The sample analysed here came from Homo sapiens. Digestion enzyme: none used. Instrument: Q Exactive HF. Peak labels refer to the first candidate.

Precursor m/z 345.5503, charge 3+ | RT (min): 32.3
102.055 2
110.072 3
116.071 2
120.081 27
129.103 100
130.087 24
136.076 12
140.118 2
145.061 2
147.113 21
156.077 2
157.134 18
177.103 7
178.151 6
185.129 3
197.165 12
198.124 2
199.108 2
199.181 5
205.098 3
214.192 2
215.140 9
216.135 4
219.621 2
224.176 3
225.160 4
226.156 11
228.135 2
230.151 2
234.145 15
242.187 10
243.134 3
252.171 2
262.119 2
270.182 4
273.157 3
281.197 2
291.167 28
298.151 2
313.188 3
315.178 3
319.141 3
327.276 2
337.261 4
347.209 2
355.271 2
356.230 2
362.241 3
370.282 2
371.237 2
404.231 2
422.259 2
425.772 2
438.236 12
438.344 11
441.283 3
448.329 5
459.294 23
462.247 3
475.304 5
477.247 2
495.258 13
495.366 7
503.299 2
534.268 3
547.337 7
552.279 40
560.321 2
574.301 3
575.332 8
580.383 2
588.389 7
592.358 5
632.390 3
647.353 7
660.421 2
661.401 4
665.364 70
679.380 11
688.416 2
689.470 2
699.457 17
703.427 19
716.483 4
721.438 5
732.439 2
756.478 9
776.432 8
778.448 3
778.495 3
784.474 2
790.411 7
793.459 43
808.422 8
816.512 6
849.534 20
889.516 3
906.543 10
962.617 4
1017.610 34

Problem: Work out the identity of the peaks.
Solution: 147.113 y_1 +K, 234.145 y_2 +S, 291.167 y_3 +G, 438.236 y_4 +F, 219.621 y_4++, 495.258 y_5 +G, 552.279 y_6 +G, 665.364 y_7 +L, 793.459 y_8 +K, 906.543 y_9 +I, 242.187 b_2 +KI, 370.282 b_3 +K, 129.103 y_1-H2O, 130.087 y_1-NH3, 216.135 y_2-H2O, 273.157 y_3-H2O, 477.247 y_5-H2O, 534.268 y_6-H2O, 647.353 y_7-H2O, 776.432 y_8-NH3, 889.516 y_9-NH3, 224.176 b_2-H2O, 225.160 b_2-NH3, 580.383 b_6-NH3, 784.474 b_8-NH3, 214.192 a_2, 145.061 internal GS, 177.103 internal GF-CO, 205.098 internal GF, 228.135 internal LGG, 262.119 internal GGF, 319.141 internal GGFG, 355.271 internal IKL, 356.230 internal KLGG, 120.081 imm(F)

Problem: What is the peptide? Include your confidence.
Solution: KIKLGGFGSK
How sure: 99%